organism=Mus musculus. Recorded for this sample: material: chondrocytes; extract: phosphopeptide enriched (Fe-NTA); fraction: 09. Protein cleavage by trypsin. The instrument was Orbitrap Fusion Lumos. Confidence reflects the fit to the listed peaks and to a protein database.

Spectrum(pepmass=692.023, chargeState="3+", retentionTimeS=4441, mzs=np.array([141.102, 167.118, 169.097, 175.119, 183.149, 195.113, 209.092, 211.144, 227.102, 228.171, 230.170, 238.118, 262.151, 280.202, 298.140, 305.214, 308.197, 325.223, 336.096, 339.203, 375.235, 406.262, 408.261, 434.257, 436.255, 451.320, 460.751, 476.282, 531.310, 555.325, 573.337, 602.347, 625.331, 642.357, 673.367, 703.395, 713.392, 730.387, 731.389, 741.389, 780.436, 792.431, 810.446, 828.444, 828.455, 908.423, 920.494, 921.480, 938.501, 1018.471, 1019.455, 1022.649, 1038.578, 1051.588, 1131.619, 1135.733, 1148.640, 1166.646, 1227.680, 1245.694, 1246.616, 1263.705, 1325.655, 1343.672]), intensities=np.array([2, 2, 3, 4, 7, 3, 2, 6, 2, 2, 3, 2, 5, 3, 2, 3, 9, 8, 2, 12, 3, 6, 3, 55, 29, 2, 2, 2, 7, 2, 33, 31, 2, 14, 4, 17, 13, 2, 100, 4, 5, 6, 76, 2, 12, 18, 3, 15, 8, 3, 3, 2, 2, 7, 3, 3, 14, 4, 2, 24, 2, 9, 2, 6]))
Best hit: (+304.21)-EPAEPPLQPAS(+79.97)PTLSR (confident)
Modifications: a TMTpro tag on the N-terminus and phosphorylation on S11
Chemical formula: C82[13C]7H146N21[15N]2O31P
Share of listed intensity explained: 65%
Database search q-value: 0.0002
Order taken from the database: P6-L7, P9-S11
Peak identities:
175.119 y1
262.151 y2
375.235 y3
476.282 y4
573.337 y5
908.423 y8
1246.616 y11
1343.672 y12
434.257 b1
531.310 b2
602.347 b3
731.389 b4
828.444 b5
1038.578 b7
1166.646 b8
555.325 y5-H2O
642.357 y6-H3PO4
938.501 y9-H3PO4
1018.471 y9-H2O
1019.455 y9-NH3
1051.588 y10-H3PO4
1325.655 y12-H2O
406.262 a1
703.395 a4
141.102 internal-PA-CO
167.118 internal-PP-CO
169.097 internal-PA
183.149 internal-PL-CO
195.113 internal-PP
209.092 internal-EP-H2O
211.144 internal-PL
227.102 internal-EP
298.140 internal-PAE
308.197 internal-PPL
336.096 internal-PAS(+79.97)
339.203 internal-PLQ
436.255 internal-PPLQ
305.214 intact tag